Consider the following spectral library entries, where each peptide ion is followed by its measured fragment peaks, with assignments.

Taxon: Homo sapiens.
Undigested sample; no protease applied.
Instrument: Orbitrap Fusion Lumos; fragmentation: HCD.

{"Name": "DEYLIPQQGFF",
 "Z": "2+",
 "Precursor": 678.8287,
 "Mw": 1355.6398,
 "peaks": [[110.232, 0.077], [115.966, 0.081], [118.221, 0.091], [118.364, 0.075], [120.081, 0.187, "Imm-F"], [121.558, 0.075], [125.060, 0.086], [136.076, 0.122, "Imm-Y"], [155.070, 0.160], [164.047, 0.094], [164.258, 0.120], [166.086, 0.170, "y1"], [178.215, 0.307], [178.223, 0.105], [180.225, 0.099], [184.074, 0.128], [197.173, 0.097], [226.118, 0.259], [245.077, 0.622, "b2"], [288.792, 0.117], [311.233, 0.201], [324.170, 0.107], [330.218, 0.126], [333.156, 0.216, "internal QGF"], [354.177, 0.273, "internal PQQ"], [390.238, 0.116, "internal YLI"], [408.140, 1.000, "b3"], [479.939, 0.136], [521.224, 0.398, "b4"], [558.267, 0.155, "internal PQQGF"], [644.808, 0.162], [650.484, 0.174], [660.841, 0.835], [662.823, 0.492], [723.345, 0.634, "y6"]]}
Probability: 99%